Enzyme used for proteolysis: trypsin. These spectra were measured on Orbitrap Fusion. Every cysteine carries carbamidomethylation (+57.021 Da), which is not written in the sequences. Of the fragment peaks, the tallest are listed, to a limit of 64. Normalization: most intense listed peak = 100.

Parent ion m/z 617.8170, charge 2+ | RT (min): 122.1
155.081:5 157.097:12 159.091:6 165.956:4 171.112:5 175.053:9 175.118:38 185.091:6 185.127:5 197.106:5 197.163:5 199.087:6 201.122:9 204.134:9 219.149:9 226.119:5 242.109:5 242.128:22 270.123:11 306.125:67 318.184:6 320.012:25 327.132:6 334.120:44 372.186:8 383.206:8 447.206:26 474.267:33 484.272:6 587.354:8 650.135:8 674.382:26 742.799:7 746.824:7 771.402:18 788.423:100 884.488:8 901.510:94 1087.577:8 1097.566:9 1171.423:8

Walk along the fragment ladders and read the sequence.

Neutral precursor mass: 1233.619 Da, from m/z 617.8170 at charge 2+.

Reading the y ions from the C-terminus, with water plus a proton (19.018) as the start:
y1 175.118: +156.100 = R
y? 474.267: +299.149 = a gap that fits L/I + W (order open)
y? 587.354: +113.087 = L/I
y? 674.382: +87.028 = S
y? 788.423: +114.041 = N
y? 901.510: +113.087 = L/I
y? 1087.577: +186.067 = W
Whole peptide (MH+) minus the last y ion: 147.05 = M(+15.99)

The b-ion series, read from the N-terminus, with a start of 1.007 (one proton):
b2 334.120: +333.113 = a gap that fits M(+15.99) + W (order open)
b3 447.206: +113.086 = L/I

That gives M(ox)WLNSL<299.149>R; these steps do not settle the rest. I and L are not distinguished.

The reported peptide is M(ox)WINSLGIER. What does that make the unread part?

GIE weighs 299.148, for the gap of 299.149.
The peptide's calculated mass is 1233.618 Da.

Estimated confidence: 0.99
Peak assignments:
175.118	y1
474.267	y4
587.354	y5
674.382	y6
788.423	y7
901.510	y8
1087.577	y9
334.120	b2
447.206	b3
771.402	y7-NH3
884.488	y8-NH3
270.123	b2-CH4SO
383.206	b3-CH4SO
306.125	a2
171.112	internal LG
201.122	internal SL
372.186	internal NSLG
159.091	immonium W